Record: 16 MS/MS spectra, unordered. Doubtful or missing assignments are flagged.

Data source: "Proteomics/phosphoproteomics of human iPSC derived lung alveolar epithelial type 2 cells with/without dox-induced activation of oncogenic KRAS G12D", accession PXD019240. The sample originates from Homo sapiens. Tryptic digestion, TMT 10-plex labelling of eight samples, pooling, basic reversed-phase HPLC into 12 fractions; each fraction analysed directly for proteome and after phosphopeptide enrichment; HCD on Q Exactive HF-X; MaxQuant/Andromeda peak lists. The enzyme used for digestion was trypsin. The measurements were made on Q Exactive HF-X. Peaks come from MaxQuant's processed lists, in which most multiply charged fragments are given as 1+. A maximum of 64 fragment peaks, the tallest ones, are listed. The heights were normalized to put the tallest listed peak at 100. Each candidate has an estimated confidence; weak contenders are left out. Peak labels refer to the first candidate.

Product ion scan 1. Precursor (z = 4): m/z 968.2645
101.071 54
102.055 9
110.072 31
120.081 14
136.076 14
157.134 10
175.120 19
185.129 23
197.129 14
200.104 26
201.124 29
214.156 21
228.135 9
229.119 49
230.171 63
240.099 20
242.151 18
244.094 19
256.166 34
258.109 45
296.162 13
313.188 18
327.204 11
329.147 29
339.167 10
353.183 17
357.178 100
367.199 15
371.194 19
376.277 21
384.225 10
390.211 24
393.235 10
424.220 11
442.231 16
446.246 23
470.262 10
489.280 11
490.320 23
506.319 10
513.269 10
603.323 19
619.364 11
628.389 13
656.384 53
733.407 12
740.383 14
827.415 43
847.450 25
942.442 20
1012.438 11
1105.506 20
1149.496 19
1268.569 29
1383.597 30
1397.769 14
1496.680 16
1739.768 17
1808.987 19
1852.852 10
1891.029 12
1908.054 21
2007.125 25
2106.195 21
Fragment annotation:
y1	376.277
y2	490.320
y3	619.364
y4	733.407
y5	847.450
b2	446.246
b4	656.384
b13	1808.987
b14	1908.054
b15	2007.125
b16	2106.195
b14-NH3	1891.029
a4	628.389
internal IVN	327.204
E immonium	102.055
F immonium	120.081
tag ion	230.171
Best match: [TMT6plex]-SEPIPESNDGPVK[TMT6plex]VVVAENFDEIVNNENK[TMT6plex] - 90%
Molecular formula: C161[13C]12H276N39[15N]3O57
Calculated monoisotopic mass: 3869.0303 Da
Bond coverage: 11 of 28
Species: Homo sapiens

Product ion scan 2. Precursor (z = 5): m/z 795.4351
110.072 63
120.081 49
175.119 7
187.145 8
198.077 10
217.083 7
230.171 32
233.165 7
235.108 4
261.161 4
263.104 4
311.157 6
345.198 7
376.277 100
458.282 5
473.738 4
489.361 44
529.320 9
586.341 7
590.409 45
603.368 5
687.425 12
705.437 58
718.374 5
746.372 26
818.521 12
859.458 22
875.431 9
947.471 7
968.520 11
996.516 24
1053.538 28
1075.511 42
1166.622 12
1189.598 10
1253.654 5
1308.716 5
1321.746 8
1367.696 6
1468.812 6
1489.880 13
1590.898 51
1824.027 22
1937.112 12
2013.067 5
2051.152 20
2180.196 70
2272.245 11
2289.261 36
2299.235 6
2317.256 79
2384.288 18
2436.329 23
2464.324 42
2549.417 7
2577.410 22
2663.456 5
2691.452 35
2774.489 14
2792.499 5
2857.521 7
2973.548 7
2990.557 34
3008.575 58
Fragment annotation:
y1	376.277
y2	489.361
y3	590.409
y4	705.437
y5	818.521
b1	345.198
b2	458.282
b3	529.320
b4	586.341
b5	746.372
b6	859.458
b7	996.516
b8	1053.538
b9	1166.622
b10	1253.654
b11	1367.696
b13	1824.027
b14	1937.112
b15	2051.152
b16	2180.196
b17	2317.256
b18	2464.324
b19	2577.410
b20	2691.452
b21	2792.499
b23	3008.575
y4-H2O	687.425
b17-H2O	2299.235
b21-H2O	2774.489
b23-H2O	2990.557
a5	718.374
a7	968.520
a17	2289.261
a18	2436.329
a19	2549.417
a20	2663.456
internal TD	217.083
internal FL-CO	233.165
internal DF-CO	235.108
internal FL	261.161
internal DF	263.104
H immonium	110.072
F immonium	120.081
tag ion	230.171
Best match: [TMT6plex]-DLAGC[Carbamidomethyl]IHGLSNVK[TMT6plex]LNEHFLNTTDFLDTIK[TMT6plex] - 99%
Molecular formula: C169[13C]12H289N42[15N]3O52S
Calculated monoisotopic mass: 3972.1388 Da
Bond coverage: 26 of 28
Species: Homo sapiens

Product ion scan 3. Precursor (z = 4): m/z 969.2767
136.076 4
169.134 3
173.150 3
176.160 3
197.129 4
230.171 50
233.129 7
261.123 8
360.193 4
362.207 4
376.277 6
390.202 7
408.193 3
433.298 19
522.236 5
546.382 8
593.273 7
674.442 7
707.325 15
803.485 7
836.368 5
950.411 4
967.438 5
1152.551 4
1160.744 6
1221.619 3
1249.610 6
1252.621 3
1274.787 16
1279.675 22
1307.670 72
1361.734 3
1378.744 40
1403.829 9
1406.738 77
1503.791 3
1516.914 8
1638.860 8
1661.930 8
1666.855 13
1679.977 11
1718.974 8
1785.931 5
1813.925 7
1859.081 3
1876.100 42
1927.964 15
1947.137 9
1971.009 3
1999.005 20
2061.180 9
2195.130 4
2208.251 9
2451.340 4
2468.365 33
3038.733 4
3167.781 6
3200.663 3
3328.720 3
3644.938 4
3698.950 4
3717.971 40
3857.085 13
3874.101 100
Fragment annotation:
y1	376.277
y2	433.298
y3	546.382
y4	674.442
y5	803.485
y6	1160.744
y7	1274.787
y8	1403.829
y9	1516.914
y10	1679.977
y12	1876.100
y13	1947.137
y14	2061.180
y15	2208.251
y17	2468.365
y20	3038.733
y21	3167.781
b1	390.202
b4	707.325
b5	836.368
b6	950.411
b7	1307.670
b8	1406.738
b9	1503.791
b10	1666.855
b11	1813.925
b12	1927.964
b13	1999.005
b15	2195.130
b21	3200.663
b22	3328.720
y12-NH3	1859.081
y17-NH3	2451.340
a1	362.207
a7	1279.675
a8	1378.744
a10	1638.860
a11	1785.931
a13	1971.009
precursor	3874.101
internal VP-CO	169.134
internal VP	197.129
internal PY-CO	233.129
internal PY	261.123
internal VPY	360.193
internal PYF	408.193
internal PYFN	522.236
internal PYFNA	593.273
Y immonium	136.076
tag ion	230.171
Best match: [TMT6plex]-C[Carbamidomethyl]TTDENK[TMT6plex]VPYFNAPVYLENK[TMT6plex]EQIGK[TMT6plex] - 99%
Molecular formula: C163[13C]16H281N37[15N]4O51S
Calculated monoisotopic mass: 3873.0794 Da
Bond coverage: 21 of 24
Species: Homo sapiens

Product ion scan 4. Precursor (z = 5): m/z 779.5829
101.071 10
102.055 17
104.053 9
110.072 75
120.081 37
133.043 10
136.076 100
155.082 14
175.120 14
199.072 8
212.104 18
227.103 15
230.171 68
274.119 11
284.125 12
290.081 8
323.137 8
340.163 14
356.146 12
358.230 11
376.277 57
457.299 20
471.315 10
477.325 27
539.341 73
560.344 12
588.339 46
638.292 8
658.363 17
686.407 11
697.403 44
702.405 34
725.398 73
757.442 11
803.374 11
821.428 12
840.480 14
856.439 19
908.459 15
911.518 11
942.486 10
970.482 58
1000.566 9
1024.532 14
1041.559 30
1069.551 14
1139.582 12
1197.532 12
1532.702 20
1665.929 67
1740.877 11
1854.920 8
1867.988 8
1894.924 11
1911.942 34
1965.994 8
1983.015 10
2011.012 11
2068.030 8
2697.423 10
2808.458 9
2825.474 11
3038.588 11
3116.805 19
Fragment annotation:
y1	376.277
y2	539.341
y3	702.405
y6	1041.559
b1	358.230
b2	471.315
b4	686.407
b5	757.442
b8	1000.566
b15	1740.877
b16	1854.920
b17	1911.942
b18	2011.012
b19	2068.030
y6-NH3	1024.532
b6-H2O	840.480
b7-H2O	911.518
b17-NH3	1894.924
a18	1983.015
internal GPE	284.125
internal HTT	340.163
internal PEE	356.146
Q immonium	101.071
E immonium	102.055
H immonium	110.072
Y immonium	136.076
tag ion	230.171
Best match: [TMT6plex]-QLSQATAAATNHTTDNGVGPEEESVDPNQYYK[TMT6plex] - 90%
Molecular formula: C160[13C]8H259N43[15N]2O61
Calculated monoisotopic mass: 3892.8757 Da
Bond coverage: 14 of 31
Species: Homo sapiens

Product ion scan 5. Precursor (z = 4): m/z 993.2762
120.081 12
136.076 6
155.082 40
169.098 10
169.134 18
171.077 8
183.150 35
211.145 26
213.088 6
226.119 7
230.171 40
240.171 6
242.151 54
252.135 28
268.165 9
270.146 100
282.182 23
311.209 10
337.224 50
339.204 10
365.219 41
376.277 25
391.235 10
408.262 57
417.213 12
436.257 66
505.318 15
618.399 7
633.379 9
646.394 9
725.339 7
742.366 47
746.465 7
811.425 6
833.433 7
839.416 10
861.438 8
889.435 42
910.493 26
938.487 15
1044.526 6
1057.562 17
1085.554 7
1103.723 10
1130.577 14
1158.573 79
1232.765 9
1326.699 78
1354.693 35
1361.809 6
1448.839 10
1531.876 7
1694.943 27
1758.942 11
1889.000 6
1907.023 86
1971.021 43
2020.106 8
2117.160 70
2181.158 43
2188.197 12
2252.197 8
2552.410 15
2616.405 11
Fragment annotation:
y1	376.277
y2	505.318
y3	633.379
y4	746.465
y5	1103.723
y6	1232.765
y7	1361.809
y8	1448.839
y10	1758.942
y12	1971.021
y14	2181.158
y15	2252.197
y19	2616.405
b2	171.077
b3	270.146
b4	417.213
b7	833.433
b10	1044.526
b11	1158.573
b13	1354.693
y4-NH3^2	365.219
y9-CH4SO	1531.876
y10-CH4SO	1694.943
y12-CH4SO	1907.023
y13-CH4SO	2020.106
y14-CH4SO	2117.160
y15-CH4SO	2188.197
y19-CH4SO	2552.410
b3-H2O	252.135
a3	242.151
a11	1130.577
a13	1326.699
internal GPL	268.165
internal PLA	282.182
internal GPLA	339.204
internal PGPLA	436.257
F immonium	120.081
Y immonium	136.076
tag ion	230.171
Best match: [Acetyl]-AGVFPYRGPGNPVPGPLAPLPDYM[Oxidation]SEEK[TMT6plex]LQEK[TMT6plex] - 98%
Molecular formula: C176[13C]8H283N41[15N]2O52S
Calculated monoisotopic mass: 3969.0752 Da
Bond coverage: 19 of 31
Species: Homo sapiens

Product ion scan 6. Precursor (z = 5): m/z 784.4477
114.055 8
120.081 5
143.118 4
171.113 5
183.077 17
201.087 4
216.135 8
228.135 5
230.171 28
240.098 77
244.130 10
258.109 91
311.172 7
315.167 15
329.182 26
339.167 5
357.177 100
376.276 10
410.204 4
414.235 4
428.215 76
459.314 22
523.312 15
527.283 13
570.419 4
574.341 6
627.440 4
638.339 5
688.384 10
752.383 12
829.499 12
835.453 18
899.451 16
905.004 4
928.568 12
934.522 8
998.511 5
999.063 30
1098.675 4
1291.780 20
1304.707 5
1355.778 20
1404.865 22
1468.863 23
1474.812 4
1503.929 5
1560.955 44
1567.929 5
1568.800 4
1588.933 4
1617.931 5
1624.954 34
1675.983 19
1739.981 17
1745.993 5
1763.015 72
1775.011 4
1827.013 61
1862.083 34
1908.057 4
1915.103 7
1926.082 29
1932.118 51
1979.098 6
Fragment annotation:
y1	376.276
y9	1588.933
y10	1775.011
b10	1617.931
tag ion	230.171
Best match: [TMT6plex]-YK[TMT6plex]PVVLTDDQVDQALWEEQVLQK[TMT6plex]EK[TMT6plex] - 60%

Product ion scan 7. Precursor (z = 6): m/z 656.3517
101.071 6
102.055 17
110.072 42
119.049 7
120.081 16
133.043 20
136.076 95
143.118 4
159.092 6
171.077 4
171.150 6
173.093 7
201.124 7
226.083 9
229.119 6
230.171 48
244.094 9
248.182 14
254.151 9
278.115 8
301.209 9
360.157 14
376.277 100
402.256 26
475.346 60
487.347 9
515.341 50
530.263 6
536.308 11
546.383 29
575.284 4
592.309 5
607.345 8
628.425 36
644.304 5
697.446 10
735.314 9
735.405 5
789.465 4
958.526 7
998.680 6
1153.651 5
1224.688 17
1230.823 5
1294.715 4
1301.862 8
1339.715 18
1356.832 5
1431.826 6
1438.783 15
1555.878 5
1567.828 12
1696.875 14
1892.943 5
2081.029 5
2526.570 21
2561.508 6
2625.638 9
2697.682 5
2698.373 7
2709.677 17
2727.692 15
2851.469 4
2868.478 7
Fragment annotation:
y1	376.277
y2	475.346
y3	546.383
y5	789.465
b1	301.209
b2	402.256
b3	515.341
b4	628.425
b19	2698.373
b21	2868.478
b7-H2O	958.526
b21-NH3	2851.469
a3	487.347
internal DL-CO	201.124
internal NE-H2O	226.083
internal DL	229.119
internal NE	244.094
internal YN	278.115
internal PFD	360.157
internal PFDLG	530.263
Q immonium	101.071
E immonium	102.055
H immonium	110.072
F immonium	120.081
C(cam) immonium	133.043
Y immonium	136.076
tag ion	230.171
Best match: [TMT6plex]-ATILC[Carbamidomethyl]TSYVQFK[TMT6plex]EDSHPFDLGLYNEAVK[TMT6plex] - 90%
Molecular formula: C171[13C]12H281N38[15N]3O52S
Calculated monoisotopic mass: 3932.0639 Da
Bond coverage: 10 of 27
Species: Homo sapiens

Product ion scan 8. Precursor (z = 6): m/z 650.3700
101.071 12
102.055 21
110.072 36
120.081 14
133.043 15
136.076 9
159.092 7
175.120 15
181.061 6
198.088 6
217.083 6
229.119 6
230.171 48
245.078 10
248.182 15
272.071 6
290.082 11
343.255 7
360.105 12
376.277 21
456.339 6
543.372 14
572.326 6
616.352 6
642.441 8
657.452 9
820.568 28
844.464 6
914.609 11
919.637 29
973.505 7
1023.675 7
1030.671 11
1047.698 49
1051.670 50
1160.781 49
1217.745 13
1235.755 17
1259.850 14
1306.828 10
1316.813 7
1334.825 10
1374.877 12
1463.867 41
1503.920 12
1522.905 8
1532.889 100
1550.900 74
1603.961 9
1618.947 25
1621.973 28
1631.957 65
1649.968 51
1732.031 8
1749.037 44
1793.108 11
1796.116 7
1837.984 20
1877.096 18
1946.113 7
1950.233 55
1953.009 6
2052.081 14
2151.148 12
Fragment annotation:
y1	376.277
y3	820.568
y4	919.637
y5	1047.698
y6	1160.781
y7	1259.850
y8	1374.877
y9	1503.920
y10	1618.947
y11	1732.031
b4	914.609
b5	1051.670
b7	1235.755
b8	1334.825
b9	1463.867
b10	1550.900
b11	1649.968
b12	1749.037
b13	1877.096
y5-NH3	1030.671
b7-H2O	1217.745
b8-H2O	1316.813
b10-H2O	1532.889
b11-H2O	1631.957
a5	1023.675
a8	1306.828
a10	1522.905
a11	1621.973
internal ES	217.083
internal VE	229.119
internal DE	245.078
internal C[Carbamidomethyl]E-H2O	272.071
internal C[Carbamidomethyl]E	290.082
internal DED	360.105
Q immonium	101.071
E immonium	102.055
H immonium	110.072
C(cam) immonium	133.043
tag ion	230.171
Best match: [TMT6plex]-EVVK[TMT6plex]HPSVESVVQC[Carbamidomethyl]EIDEDVIQVSK[TMT6plex]K[TMT6plex] - 99%
Molecular formula: C160[13C]16H294N38[15N]4O53S
Calculated monoisotopic mass: 3896.1740 Da
Bond coverage: 19 of 25
Species: Homo sapiens

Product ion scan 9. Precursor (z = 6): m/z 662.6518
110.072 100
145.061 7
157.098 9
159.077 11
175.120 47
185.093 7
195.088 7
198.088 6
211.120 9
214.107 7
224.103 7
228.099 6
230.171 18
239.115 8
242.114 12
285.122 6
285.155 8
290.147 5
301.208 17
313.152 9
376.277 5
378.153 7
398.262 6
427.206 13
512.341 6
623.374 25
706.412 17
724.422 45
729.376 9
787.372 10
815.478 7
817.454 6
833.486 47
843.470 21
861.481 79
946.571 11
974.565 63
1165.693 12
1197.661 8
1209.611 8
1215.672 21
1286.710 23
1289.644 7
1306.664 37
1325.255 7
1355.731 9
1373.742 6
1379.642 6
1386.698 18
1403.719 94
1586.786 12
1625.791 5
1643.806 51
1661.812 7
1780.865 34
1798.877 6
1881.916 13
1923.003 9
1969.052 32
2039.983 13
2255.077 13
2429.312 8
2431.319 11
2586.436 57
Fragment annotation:
y1	175.120
y2	290.147
y3	427.206
y3^2	214.107
y12	1209.611
y13	1306.664
y14	1403.719
b1	301.208
b2	398.262
b4	623.374
b5	724.422
b6	861.481
b7	974.565
b10	1215.672
b11	1286.710
b12	1373.742
y13-NH3	1289.644
y14-NH3	1386.698
y17-H3PO4	1586.786
y18-H3PO4	1643.806
y19-H3PO4	1780.865
y20-H3PO4	1881.916
y22-H3PO4	2039.983
y25-H3PO4	2255.077
b5-H2O	706.412
b6-H2O	843.470
b10-H2O	1197.661
b12-H2O	1355.731
a6	833.486
a7	946.571
internal SG	145.061
internal PS-CO	157.098
internal AS	159.077
internal PS	185.093
internal HG	195.088
internal TH-CO	211.120
internal PSG-H2O	224.103
internal TH	239.115
internal PSG	242.114
internal PSGA	313.152
H immonium	110.072
tag ion	230.171
Best match: [TMT6plex]-APPQTHLPSGASSGTGSASATHGGGS[Phospho]PPGTRGPGASVHDR - 95%
Molecular formula: C158[13C]4H258N54[15N]O60P
Calculated monoisotopic mass: 3969.8670 Da
Bond coverage: 15 of 39
Species: Homo sapiens

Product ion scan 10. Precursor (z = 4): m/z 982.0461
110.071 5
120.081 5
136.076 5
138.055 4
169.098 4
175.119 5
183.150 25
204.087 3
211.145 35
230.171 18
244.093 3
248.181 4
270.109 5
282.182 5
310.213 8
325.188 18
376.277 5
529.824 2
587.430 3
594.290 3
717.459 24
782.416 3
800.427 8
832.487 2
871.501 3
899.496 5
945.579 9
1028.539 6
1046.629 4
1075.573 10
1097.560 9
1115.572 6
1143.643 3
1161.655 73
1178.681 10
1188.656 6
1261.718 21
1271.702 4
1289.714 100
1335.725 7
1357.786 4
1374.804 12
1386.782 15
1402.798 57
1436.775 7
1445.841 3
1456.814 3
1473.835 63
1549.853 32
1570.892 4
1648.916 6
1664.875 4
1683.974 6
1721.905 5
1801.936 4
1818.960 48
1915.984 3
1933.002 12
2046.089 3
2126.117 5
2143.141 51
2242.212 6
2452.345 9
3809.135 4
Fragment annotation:
y1	175.119
y4	717.459
y5	832.487
y8	1075.573
y9	1188.656
y10	1335.725
y11	1436.775
y12	1549.853
y13	1664.875
y14	1721.905
y15	1818.960
y16	1933.002
y17	2046.089
y18	2143.141
y19	2242.212
y21	2452.345
b1	587.430
b5	945.579
b6	1046.629
b7	1161.655
b8	1289.714
b9	1402.798
b10	1473.835
b11	1570.892
b12	1683.974
y15-NH3	1801.936
y16-NH3	1915.984
y18-NH3	2126.117
b7-H2O	1143.643
b8-H2O	1271.702
b10-NH3	1456.814
a8	1261.718
a9	1374.804
a10	1445.841
internal AP	169.098
internal PI-CO	183.150
internal PI	211.145
internal DQ	244.093
internal PGD	270.109
internal LAP	282.182
internal PIV	310.213
internal PLN	325.188
internal PLNPGD	594.290
F immonium	120.081
tag ion	230.171
Best match: [TMT6plex]-K[TMT6plex]GTAETDQLAPIVPLNPGDLTFLGGEDGQK[TMT6plex]R - 99%
Molecular formula: C165[13C]12H289N42[15N]3O54
Calculated monoisotopic mass: 3924.1565 Da
Bond coverage: 23 of 30
Species: Homo sapiens

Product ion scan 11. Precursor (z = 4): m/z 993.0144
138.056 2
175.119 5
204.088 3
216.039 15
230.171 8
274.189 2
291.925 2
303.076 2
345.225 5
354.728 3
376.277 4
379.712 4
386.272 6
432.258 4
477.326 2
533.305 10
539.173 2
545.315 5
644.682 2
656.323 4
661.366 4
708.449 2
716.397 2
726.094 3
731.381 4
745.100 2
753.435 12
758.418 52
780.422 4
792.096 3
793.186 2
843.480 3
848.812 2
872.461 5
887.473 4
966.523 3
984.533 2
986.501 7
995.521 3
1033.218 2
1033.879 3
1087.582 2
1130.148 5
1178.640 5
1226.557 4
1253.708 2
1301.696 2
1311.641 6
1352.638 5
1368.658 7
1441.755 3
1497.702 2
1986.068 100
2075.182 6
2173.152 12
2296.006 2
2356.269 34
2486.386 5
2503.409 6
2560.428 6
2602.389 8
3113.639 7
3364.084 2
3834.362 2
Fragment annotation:
y1	175.119
y2	274.189
y3	345.225
y4	432.258
y5	533.305
y6	661.366
y7	758.418
y7^2	379.712
y8	872.461
y9	986.501
y12	1311.641
y12^2	656.323
y13	1368.658
y14	1497.702
b1	386.272
b15	2173.152
b4-H3PO4	708.449
b4-H3PO4^2	354.728
b15-H3PO4	2075.182
b17-NH3	2356.269
b19-H3PO4	2503.409
b20-H3PO4	2560.428
b25-H3PO4	3113.639
tag ion	230.171
Best match: [TMT6plex]-RPRS[Phospho]PGSNSK[TMT6plex]VPEIEVTVEGPNNNNPQTSAVR - 85%
Molecular formula: C158[13C]8H277N50[15N]2O58P
Calculated monoisotopic mass: 3968.0271 Da
Bond coverage: 14 of 31
Species: Homo sapiens

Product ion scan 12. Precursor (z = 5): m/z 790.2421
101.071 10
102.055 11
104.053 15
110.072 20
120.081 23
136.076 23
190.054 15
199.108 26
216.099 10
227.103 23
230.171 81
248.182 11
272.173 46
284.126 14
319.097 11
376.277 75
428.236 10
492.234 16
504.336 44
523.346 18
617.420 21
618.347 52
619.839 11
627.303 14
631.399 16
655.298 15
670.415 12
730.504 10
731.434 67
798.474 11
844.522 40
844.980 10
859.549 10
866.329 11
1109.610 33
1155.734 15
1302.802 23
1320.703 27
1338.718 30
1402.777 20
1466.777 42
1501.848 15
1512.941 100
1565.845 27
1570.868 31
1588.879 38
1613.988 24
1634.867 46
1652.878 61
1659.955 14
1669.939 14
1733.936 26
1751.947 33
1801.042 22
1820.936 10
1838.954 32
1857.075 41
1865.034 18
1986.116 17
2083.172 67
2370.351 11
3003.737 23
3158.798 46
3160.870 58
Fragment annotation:
y1	376.277
y2	523.346
y3	670.415
y4	798.474
y5	1155.734
y6	1302.802
y8	1512.941
y9	1613.988
y12	1857.075
y13	1986.116
y14	2083.172
b2	492.234
b3	655.298
b5	1109.610
b7	1338.718
b8	1466.777
b9	1565.845
b10	1652.878
b11	1751.947
b12	1865.034
b2-CH4SO	428.236
b7-H2O	1320.703
b8-CH4SO	1402.777
b9-CH4SO	1501.848
b10-CH4SO	1588.879
b10-H2O	1634.867
b11-H2O	1733.936
b12-CH4SO	1801.042
a3	627.303
internal TP	199.108
internal PE	227.103
internal PEG	284.126
Q immonium	101.071
E immonium	102.055
M immonium	104.053
F immonium	120.081
Y immonium	136.076
tag ion	230.171
Best match: [TMT6plex]-M[Oxidation]DYPK[TMT6plex]QTQVSVLPEGGETPLFK[TMT6plex]QFFK[TMT6plex] - 99%
Molecular formula: C172[13C]16H292N36[15N]4O49S
Calculated monoisotopic mass: 3946.1726 Da
Bond coverage: 19 of 25
Species: Homo sapiens

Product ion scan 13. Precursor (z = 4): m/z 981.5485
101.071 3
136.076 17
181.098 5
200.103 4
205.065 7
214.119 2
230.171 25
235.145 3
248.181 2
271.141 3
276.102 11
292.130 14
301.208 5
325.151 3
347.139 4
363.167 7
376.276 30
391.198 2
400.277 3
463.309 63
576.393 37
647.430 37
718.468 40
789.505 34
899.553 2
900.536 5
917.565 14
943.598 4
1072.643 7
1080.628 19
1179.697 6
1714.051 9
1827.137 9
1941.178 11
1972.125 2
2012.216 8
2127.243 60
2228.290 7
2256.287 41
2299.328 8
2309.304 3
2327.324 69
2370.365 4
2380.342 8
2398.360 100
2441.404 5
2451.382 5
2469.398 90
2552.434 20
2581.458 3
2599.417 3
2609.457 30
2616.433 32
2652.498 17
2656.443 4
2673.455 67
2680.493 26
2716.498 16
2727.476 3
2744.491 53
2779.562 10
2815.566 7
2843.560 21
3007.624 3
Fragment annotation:
y1	376.276
y2	463.309
y3	576.393
y4	647.430
y5	718.468
y6	789.505
y7	917.565
y8	1080.628
y9	1179.697
b1	301.208
b2	400.277
b5	943.598
b6	1072.643
b10	1714.051
b11	1827.137
b12	1941.178
b13	2012.216
b14	2127.243
b15	2256.287
b16	2327.324
b17	2398.360
b18	2469.398
b19	2616.433
b20	2673.455
b21	2744.491
b22	2843.560
y7-H2O	899.553
y7-NH3	900.536
b16-H2O	2309.304
b17-H2O	2380.342
b18-H2O	2451.382
b19-CH4SO	2552.434
b19-NH3	2599.417
b20-CH4SO	2609.457
b20-NH3	2656.443
b21-CH4SO	2680.493
b21-NH3	2727.476
b22-CH4SO	2779.562
a15	2228.290
a16	2299.328
a17	2370.365
a18	2441.404
a21	2716.498
a22	2815.566
internal QA	200.103
internal M[Oxidation]G	205.065
internal AAA	214.119
internal QAA	271.141
internal AM[Oxidation]G	276.102
internal YQ	292.130
internal AAM[Oxidation]G	347.139
internal YQA	363.167
internal VYQ	391.198
Q immonium	101.071
Y immonium	136.076
tag ion	230.171
Best match: [TMT6plex]-AVGK[TMT6plex]EELGK[TMT6plex]NINADEAAAM[Oxidation]GAVYQAAALSK[TMT6plex] - 99%
Molecular formula: C160[13C]16H292N40[15N]4O53S
Calculated monoisotopic mass: 3922.1645 Da
Bond coverage: 24 of 29
Species: Homo sapiens

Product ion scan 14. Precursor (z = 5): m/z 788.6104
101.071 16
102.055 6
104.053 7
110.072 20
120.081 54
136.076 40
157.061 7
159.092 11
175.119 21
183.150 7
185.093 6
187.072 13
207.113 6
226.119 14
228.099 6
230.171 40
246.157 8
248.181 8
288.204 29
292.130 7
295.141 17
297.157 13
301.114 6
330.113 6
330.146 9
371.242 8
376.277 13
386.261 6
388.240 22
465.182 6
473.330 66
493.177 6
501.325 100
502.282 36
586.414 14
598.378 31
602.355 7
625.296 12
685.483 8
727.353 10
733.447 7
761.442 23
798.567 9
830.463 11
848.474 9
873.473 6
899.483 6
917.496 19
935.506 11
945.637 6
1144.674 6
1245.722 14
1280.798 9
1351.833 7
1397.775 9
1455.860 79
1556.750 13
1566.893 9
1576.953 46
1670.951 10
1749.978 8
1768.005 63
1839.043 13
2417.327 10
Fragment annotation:
y1	175.119
y3	371.242
y4	502.282
y8	1144.674
y9	1245.722
y11	1455.860
y13	1670.951
y14	1768.005
y15	1839.043
b2	388.240
b3	501.325
b4	598.378
b5	761.442
b6	848.474
b7	935.506
b13	1556.750
y12-NH3	1566.893
y14-H2O	1749.978
b6-H2O	830.463
b7-H2O	917.496
a3	473.330
a5	733.447
internal PS	185.093
internal GE	187.072
internal QP	226.119
internal DQG	301.114
Q immonium	101.071
E immonium	102.055
M immonium	104.053
F immonium	120.081
Y immonium	136.076
tag ion	230.171
Best match: [TMT6plex]-SALPYSSFSSDQGLGESSAAPSQPITAVK[TMT6plex]DMPVR - 90%
Molecular formula: C166[13C]8H278N42[15N]2O57S
Calculated monoisotopic mass: 3938.0137 Da
Bond coverage: 16 of 33
Species: Homo sapiens

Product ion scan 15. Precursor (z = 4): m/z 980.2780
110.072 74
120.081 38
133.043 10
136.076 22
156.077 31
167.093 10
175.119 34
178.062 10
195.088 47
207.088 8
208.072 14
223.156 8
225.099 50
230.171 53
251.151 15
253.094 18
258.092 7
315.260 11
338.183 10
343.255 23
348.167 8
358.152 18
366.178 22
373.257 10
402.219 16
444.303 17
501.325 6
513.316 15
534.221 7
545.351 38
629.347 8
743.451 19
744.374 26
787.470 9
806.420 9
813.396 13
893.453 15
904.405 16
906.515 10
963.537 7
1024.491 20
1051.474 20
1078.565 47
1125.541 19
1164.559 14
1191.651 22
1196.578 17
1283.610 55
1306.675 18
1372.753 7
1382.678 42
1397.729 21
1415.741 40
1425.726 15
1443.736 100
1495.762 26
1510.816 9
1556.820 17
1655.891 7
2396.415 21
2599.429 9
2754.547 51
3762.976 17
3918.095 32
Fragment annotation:
y1	175.119
y5	513.316
y18	2396.415
y21	2754.547
b2	402.219
b4	629.347
b5	744.374
b6	904.405
b7	1051.474
b8	1164.559
precursor	3918.095
F immonium	120.081
C(cam) immonium	133.043
tag ion	230.171
Best match: [TMT6plex]-GDLNDC[Carbamidomethyl]FIPC[Carbamidomethyl]TPK[TMT6plex]GC[Carbamidomethyl]LELIK[TMT6plex]ETGVPIAGR - 90%
Molecular formula: C163[13C]12H288N41[15N]3O50S3
Calculated monoisotopic mass: 3917.0822 Da
Bond coverage: 9 of 28
Species: Homo sapiens

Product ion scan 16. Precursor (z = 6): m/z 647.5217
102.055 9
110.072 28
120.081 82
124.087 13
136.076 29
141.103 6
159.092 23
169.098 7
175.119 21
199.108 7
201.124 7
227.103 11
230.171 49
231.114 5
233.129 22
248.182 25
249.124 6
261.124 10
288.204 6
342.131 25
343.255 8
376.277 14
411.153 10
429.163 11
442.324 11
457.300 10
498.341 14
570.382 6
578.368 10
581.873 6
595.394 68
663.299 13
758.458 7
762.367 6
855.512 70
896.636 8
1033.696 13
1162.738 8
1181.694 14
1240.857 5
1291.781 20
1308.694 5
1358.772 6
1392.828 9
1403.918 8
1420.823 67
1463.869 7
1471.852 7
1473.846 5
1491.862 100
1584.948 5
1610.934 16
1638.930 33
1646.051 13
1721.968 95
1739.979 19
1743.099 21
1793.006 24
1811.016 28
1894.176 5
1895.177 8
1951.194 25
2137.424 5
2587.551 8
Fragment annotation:
y1	175.119
y2	288.204
y4	498.341
y5	595.394
y6	758.458
y7	855.512
b1	343.255
b2	442.324
b4	896.636
b5	1033.696
b6	1162.738
b6^2	581.873
b7	1291.781
b8	1420.823
b9	1491.862
b10	1638.930
b11	1739.979
b12	1811.016
y5-NH3	578.368
b9-H2O	1473.846
b11-H2O	1721.968
b12-H2O	1793.006
a8	1392.828
a9	1463.869
a10	1610.934
internal PA-CO	141.103
internal PA	169.098
internal TP	199.108
internal SL	201.124
internal PE	227.103
internal FT-H2O	231.114
internal PY-CO	233.129
internal FT	249.124
internal PY	261.124
internal PED	342.131
internal PEDS	429.163
E immonium	102.055
H immonium	110.072
F immonium	120.081
Y immonium	136.076
tag ion	230.171
Best match: [TMT6plex]-LVPK[TMT6plex]HEEEAFTAFTPAPEDSLASVPYPPLLR - 99%
Molecular formula: C175[13C]8H281N39[15N]2O51
Calculated monoisotopic mass: 3879.0864 Da
Bond coverage: 17 of 30
Species: Homo sapiens